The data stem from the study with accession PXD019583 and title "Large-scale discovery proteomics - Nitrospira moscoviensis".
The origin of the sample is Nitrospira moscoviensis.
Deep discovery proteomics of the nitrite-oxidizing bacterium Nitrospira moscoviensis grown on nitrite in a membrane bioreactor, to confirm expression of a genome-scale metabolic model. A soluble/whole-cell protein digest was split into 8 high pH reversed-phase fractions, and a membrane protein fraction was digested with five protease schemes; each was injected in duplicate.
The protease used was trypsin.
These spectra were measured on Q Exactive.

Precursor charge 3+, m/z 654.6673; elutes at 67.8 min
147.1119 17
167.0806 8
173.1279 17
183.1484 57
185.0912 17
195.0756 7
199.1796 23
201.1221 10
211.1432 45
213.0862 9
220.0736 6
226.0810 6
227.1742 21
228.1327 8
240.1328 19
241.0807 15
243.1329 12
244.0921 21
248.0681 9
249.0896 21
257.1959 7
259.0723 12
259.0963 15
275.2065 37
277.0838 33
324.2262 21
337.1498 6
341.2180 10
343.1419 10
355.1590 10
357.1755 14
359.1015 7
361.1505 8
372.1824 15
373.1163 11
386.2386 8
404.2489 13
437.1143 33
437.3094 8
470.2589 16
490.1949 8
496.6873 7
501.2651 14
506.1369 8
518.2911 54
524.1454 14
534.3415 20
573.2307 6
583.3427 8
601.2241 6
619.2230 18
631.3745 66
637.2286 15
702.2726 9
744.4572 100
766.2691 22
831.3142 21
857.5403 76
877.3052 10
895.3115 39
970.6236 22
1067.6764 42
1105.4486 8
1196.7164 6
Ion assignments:
* 147.1119 = y1 +K
* 275.2065 = y2 +K
* 404.2489 = y3 +E
* 518.2911 = y4 +N
* 631.3745 = y5 +I
* 744.4572 = y6 +L
* 857.5403 = y7 +I
* 970.6236 = y8 +L
* 1067.6764 = y9 +P
* 534.3415 = y9 2+
* 1196.7164 = y10 +E
* 277.0838 = b2 +M(ox)E
* 437.1143 = b3 +C(cam)
* 524.1454 = b4 +S
* 637.2286 = b5 +L
* 766.2691 = b6 +E
* 895.3115 = b7 +E
* 1105.4486 = b9 +PL
* 257.1959 = y2-H2O
* 386.2386 = y3-H2O
* 501.2651 = y4-NH3
* 213.0862 = b2-CH4SO
* 259.0723 = b2-H2O
* 373.1163 = b3-CH4SO
* 506.1369 = b4-H2O
* 573.2307 = b5-CH4SO
* 619.2230 = b5-H2O
* 702.2726 = b6-CH4SO
* 831.3142 = b7-CH4SO
* 877.3052 = b7-H2O
* 249.0896 = a2
* 173.1279 = int. SL-CO
* 183.1484 = int. PL-CO
* 199.1796 = int. LI-CO
* 201.1221 = int. SL
* 211.1432 = int. PL
* 220.0736 = int. C(cam)S-CO
* 226.0810 = int. NE-H2O
* 227.1742 = int. LI
* 228.1327 = int. IN
* 243.1329 = int. LE
* 244.0921 = int. NE
* 248.0681 = int. C(cam)S
* 324.2262 = int. PLI
* 341.2180 = int. LIN
* 343.1419 = int. C(cam)SL-H2O
* 357.1755 = int. INE
* 361.1505 = int. C(cam)SL
* 437.3094 = int. PLIL
* 470.2589 = int. LINE
* 490.1949 = int. EC(cam)SL
Sequence: M(ox)EC(cam)SLEEPLILINEKK [0.99]
Precursor error: -2.5 ppm
Share of listed intensity explained: 89%
Protein's organism: Nitrospira moscoviensis
Observed mass: 1960.980 Da